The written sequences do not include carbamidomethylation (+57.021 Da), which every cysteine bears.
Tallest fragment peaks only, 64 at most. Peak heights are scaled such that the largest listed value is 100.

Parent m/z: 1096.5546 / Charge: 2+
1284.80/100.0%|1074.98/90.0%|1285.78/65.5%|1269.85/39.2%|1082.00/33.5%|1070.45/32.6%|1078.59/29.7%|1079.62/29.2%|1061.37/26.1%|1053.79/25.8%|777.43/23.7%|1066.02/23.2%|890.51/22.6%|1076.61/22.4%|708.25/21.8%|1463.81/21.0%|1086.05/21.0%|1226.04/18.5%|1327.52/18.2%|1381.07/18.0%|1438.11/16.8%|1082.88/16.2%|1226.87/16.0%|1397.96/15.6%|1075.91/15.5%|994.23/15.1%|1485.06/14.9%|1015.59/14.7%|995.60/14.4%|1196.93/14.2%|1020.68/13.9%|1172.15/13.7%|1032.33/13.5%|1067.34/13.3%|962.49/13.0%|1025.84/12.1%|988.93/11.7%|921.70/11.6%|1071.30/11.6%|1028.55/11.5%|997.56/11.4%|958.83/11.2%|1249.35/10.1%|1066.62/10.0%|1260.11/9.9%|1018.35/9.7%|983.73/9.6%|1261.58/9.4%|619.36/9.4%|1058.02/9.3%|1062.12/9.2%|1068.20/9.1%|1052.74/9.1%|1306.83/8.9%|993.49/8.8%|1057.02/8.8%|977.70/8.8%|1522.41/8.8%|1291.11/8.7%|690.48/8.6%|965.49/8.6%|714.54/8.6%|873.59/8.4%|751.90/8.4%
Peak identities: 1074.98 [y10]; 1284.80 [y12 +PI]; 1397.96 [y13 +I]; 1485.06 [y14 +S]; 708.25 [b7]; 619.36 [b6-H2O]; 690.48 [b7-H2O]; 777.43 [b8-H2O]; 890.51 [b9-H2O]; 1075.91 [y10 13C]; 1285.78 [y12 13C]
Call: [Carbamyl]-YGNTSAASIPISLVEELEAGK - speculative
Observed mass: 2191.095 Da

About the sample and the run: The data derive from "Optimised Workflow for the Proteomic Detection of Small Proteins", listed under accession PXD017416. In terms of species, the sample is from Bacillus subtilis subsp. subtilis str. 168. Experimental condition: strain: 168 trp+; material: cells; extract: Lys-C digest; method: LTQ Orbitrap Elite, CID. Spectra were acquired by CID fragmentation. Low-resolution MS/MS; allow 0.5 m/z on fragment masses.